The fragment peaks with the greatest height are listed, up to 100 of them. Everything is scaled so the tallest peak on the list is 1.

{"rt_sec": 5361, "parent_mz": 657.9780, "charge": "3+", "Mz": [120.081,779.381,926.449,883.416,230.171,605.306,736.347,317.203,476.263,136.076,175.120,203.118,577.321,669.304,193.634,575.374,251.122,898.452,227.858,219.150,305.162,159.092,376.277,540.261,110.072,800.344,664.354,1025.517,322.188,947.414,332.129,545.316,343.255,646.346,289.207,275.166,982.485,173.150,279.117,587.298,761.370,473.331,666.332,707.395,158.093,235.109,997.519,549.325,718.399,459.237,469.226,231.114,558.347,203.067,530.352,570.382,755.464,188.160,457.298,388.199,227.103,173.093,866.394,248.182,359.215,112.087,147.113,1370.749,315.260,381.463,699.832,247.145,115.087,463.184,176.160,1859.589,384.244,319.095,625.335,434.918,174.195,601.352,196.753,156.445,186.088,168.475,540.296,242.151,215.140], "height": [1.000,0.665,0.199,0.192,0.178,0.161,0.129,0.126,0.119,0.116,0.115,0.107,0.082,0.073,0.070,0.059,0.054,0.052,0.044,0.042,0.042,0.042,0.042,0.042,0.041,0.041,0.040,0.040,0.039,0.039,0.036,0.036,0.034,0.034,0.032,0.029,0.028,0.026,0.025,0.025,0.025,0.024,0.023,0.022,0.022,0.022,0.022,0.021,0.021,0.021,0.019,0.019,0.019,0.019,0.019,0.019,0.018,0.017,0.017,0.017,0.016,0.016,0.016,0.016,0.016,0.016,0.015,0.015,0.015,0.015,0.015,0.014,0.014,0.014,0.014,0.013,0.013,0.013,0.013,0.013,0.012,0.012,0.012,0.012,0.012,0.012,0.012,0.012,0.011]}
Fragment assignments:
ion	m/z
imm(F)	120.081
b5+	779.381
b6+	926.449
y7-CH4SO+	883.416
whole tag	230.171
y5-CH4SO+	605.306
y6-CH4SO+	736.347
b1+	317.203
y4-CH4SO+	476.263
imm(Y)	136.076
y1+	175.120
b3+	577.321
y5+	669.304
int(FM-CO)	251.122
a6+	898.452
int(FV-CO)	219.150
y2-NH3+	305.162
y4+	540.261
y6+	800.344
b4+	664.354
b7+	1025.517
y2+	322.188
y7+	947.414
int(MEA)	332.129
b4-H2O+	646.346
a1+	289.207
y8-CH4SO+	982.485
int(FM)	279.117
b5-H2O+	761.370
y1-NH3+	158.093
a7+	997.519
a3+	549.325
y3+	469.226
int(SD)	203.067
imm(R-NH3)	112.087
int(FV)	247.145
int(PYSD)	463.184
Best hit: (+229.16)-SPYSDFVFMEAM(+15.99)FR
How sure: 99%
Mods: a TMT 6/10/11-plex tag on the N-terminus and oxidation on M12; Formula: C88[13C]4H131N18[15N]O25S2; Calculated monoisotopic mass: 1970.9109 Da; Organism: Drosophila melanogaster; Residues whose order the peaks leave open: P2-Y3

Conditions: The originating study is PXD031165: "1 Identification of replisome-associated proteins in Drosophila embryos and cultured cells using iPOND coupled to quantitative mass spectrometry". The sample was obtained from Drosophila melanogaster. Recorded for this sample: extract: iPOND streptavidin pull-down of EdU-labelled nascent chromatin; multiplexed conditions: EdU pulse and thymidine chase replicates. Proteins were digested with trypsin. Fragmentation by HCD.